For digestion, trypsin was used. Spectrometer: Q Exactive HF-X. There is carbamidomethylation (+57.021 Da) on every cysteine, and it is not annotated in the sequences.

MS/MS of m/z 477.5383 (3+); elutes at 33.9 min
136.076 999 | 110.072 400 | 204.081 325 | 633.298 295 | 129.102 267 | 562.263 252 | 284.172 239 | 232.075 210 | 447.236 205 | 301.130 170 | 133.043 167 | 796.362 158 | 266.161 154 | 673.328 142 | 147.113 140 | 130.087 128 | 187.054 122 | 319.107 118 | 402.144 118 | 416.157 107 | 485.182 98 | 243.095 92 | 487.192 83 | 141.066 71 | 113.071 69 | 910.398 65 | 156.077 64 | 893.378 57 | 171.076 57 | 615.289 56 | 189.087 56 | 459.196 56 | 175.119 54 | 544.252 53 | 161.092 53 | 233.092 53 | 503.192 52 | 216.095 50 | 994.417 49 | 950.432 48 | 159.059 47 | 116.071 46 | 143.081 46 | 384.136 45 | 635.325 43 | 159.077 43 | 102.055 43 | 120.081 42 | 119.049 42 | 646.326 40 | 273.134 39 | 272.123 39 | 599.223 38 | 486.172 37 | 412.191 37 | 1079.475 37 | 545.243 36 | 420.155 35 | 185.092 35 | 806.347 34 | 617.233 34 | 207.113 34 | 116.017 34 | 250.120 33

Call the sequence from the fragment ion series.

The precursor, m/z 477.5383 with charge state 3+, has neutral mass 1429.593 Da.

Stepping through the y ions from the C-terminus, beginning from water plus a proton (19.018):
y1 147.113: +128.095 = K
y2 284.172: +137.059 = H
y3 447.236: +163.064 = Y
y4 562.263: +115.027 = D
y5 633.298: +71.035 = A
y6 796.362: +163.064 = Y
y7 910.398: +114.036 = N
Last y ion to whole peptide (MH+): 520.20 = a stretch of undetermined residues

b series, N-terminal end first, starting from the mass of a proton (1.007):
b2 232.075: +231.068 = a gap that could be A + C(+57.02)
b3 319.107: +87.032 = S
b4 420.155: +101.048 = T

b 420.155 plus y 910.398 differs from the neutral mass plus two protons by 101.05 = T

Sequence with mass gaps: <231.068>STTNYADYHK.

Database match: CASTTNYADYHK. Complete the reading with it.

231.068 = C(cam)A (calculated 231.068)
Whole peptide: calculated 1429.593 Da, measured 1429.593.

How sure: 99%
Fragment assignments: Y immonium = 136.076 | H immonium = 110.072 | a2 = 204.081 | y5 = 633.298 | y1-H2O = 129.102 | y4 = 562.263 | y2 = 284.172 | b2 = 232.075 | y3 = 447.236 | int. YH = 301.130 | a1 = 133.043 | y6 = 796.362 | y2-H2O = 266.161 | y1 = 147.113 | y1-NH3 = 130.087 | b3 = 319.107 | b4-H2O = 402.144 | int. DYH = 416.157 | int. ADYH = 487.192 | int. AS-H2O = 141.066 | y7 = 910.398 | y7-NH3 = 893.378 | int. ST-H2O = 171.076 | y5-H2O = 615.289 | int. ST = 189.087 | y4-H2O = 544.252 | int. ST-CO = 161.092 | b5-H2O = 503.192 | y8-NH3 = 994.417 | int. AS = 159.077 | int. YH-CO = 273.134 | b4 = 420.155 | b6-H2O = 617.233